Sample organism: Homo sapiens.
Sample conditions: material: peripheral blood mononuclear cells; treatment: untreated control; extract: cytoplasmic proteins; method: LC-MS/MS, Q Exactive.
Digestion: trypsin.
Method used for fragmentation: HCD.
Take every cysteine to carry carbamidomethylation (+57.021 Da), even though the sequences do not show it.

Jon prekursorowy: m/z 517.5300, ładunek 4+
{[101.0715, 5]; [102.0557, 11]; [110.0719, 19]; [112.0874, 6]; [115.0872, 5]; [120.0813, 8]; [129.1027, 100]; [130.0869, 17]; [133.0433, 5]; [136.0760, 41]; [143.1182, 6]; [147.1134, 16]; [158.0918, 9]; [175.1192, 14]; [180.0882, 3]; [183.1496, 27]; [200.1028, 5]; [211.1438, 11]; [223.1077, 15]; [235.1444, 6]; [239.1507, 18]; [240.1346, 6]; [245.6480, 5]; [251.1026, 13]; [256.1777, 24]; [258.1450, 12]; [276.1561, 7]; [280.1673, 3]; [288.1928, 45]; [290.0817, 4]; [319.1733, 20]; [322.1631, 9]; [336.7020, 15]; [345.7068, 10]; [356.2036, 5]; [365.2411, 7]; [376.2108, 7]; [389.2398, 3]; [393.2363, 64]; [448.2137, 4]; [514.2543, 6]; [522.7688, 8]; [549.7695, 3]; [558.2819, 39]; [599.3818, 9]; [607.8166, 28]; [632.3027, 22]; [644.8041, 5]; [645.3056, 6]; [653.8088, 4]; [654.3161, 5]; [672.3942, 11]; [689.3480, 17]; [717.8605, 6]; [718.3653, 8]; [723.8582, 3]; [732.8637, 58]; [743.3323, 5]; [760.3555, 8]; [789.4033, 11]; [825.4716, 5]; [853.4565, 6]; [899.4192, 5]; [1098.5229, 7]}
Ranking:
  VRHPLSYVAQRQPSESGR: 90%
Theoretical neutral mass: 2066.0770 Da
Intensity explained: 65%
Organism: Homo sapiens
Order taken from the database: V1-R2, Q10-R11, P13-S14, S16-G17
Fragment matches: immonium Q 101.0715, immonium E 102.0557, immonium H 110.0719, immonium R-NH3 112.0874, immonium Y 136.0760, y1-NH3+ 158.0918, y1+ 175.1192, int(PL-CO) 183.1496, int(AQ) 200.1028, int(PL) 211.1438, int(SY-CO) 223.1077, b2-NH3+ 239.1507, b4++ 245.6480, int(SY) 251.1026, b2+ 256.1777, y3+ 319.1733, b6-H2O++ 336.7020, b6++ 345.7068, int(AQR) 356.2036, a3+ 365.2411, b3-NH3+ 376.2108, b3+ 393.2363, y4+ 448.2137, y9-NH3++ 514.2543, y9++ 522.7688, y10-NH3++ 549.7695, y10++ 558.2819, y11++ 607.8166, y6+ 632.3027, b6-H2O+ 672.3942, y12++ 689.3480, y13-H2O++ 723.8582, y13++ 732.8637, y7-NH3+ 743.3323, y7+ 760.3555, y14++ 789.4033, y10-NH3+ 1098.5229